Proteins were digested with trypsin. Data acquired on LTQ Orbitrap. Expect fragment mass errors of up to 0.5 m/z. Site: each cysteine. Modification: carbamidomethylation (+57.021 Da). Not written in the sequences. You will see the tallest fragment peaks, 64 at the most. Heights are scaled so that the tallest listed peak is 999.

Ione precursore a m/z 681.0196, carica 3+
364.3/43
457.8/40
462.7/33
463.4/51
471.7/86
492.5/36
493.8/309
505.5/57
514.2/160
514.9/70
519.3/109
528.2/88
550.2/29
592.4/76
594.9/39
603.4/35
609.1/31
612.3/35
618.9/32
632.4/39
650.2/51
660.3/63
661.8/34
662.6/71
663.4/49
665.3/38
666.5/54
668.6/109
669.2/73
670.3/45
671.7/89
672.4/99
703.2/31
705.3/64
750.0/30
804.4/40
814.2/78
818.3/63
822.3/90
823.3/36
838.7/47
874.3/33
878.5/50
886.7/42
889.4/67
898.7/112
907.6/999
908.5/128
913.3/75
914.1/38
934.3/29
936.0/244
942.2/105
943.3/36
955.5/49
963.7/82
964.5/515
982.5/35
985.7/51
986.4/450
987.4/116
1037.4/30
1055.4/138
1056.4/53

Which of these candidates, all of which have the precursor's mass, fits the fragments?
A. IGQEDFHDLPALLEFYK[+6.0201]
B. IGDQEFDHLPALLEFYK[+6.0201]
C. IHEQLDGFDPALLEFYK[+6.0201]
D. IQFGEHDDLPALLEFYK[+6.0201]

Answer: B
Matched b and y ions stand at 17 for A, 20 for B, 12 for C and 16 for D.

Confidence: secure, 99%
Interpreted peaks: 705.3 y5, 818.3 y6, 889.4 y7, 986.4 y8, 493.8 y8(2+), 550.2 y9(2+), 750.0 y12(2+), 878.5 y14(2+), 964.5 y16(2+), 942.2 b8, 471.7 b8(2+), 1055.4 b9, 528.2 b9(2+), 612.3 b11(2+), 668.6 b12(2+), 519.3 b9-H2O(2+), 936.0 y15(2+) or b16-H2O(2+), 943.3 b8+i, 987.4 y8+i, 1056.4 b9+i